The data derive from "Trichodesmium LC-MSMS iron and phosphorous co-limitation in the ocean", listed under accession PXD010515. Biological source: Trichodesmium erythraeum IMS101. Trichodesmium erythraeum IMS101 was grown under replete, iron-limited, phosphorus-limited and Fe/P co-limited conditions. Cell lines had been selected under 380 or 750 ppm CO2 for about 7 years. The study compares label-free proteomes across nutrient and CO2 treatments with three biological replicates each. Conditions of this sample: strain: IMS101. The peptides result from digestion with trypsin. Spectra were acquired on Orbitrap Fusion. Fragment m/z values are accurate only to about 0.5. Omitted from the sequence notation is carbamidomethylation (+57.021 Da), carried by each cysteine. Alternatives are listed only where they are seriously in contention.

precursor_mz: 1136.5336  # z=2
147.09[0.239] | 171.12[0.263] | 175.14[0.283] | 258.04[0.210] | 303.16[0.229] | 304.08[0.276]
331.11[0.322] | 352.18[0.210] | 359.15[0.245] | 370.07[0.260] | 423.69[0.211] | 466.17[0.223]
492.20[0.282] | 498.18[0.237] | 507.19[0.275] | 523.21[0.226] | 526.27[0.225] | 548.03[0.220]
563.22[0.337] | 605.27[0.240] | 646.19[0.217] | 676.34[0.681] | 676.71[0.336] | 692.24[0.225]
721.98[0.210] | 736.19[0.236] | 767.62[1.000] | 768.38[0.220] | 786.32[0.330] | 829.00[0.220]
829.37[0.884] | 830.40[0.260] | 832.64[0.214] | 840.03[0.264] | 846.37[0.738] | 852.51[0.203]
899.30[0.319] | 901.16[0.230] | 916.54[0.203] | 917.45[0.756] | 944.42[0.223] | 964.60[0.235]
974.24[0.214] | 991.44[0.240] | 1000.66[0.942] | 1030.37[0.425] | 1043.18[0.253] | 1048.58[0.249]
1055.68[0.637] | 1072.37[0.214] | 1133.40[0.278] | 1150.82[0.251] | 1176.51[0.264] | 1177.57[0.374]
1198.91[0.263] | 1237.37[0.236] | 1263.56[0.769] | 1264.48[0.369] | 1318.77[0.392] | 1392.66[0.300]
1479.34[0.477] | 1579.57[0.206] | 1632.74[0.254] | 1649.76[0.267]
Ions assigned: 175.14 (y1), 304.08 (y2), 492.20 (y4), 563.22 (y5), 676.34 (y6), 846.37 (y8), 917.45 (y9), 1048.58 (y10), 1176.51 (y11), 1263.56 (y12), 1392.66 (y13), 1649.76 (y16), 171.12 (b2), 829.37 (y8-NH3), 1632.74 (y16-NH3), 605.27 (b5-H2O), 991.44 (b9-H2O), 1579.57 (b15-NH3), 830.40 (y8-NH3 13C), 1264.48 (y12 13C)
Candidates:
1. VAEYCGISESQMAGLLATSER (prob. 99%)
Mods: only the fixed ones
Formula: C94H154N26O35S2
Mass error: +0.7 ppm
Matched intensity: 38%
Backbone bonds with an ion: 13 of 20
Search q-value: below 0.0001
From protein: Uncharacterized protein (Tery_1502, Q115N6)
Position in protein: 57-77
Stretches of unproven order: V1-A2, E3-C5, G6-S8, G14-L15, T18-S19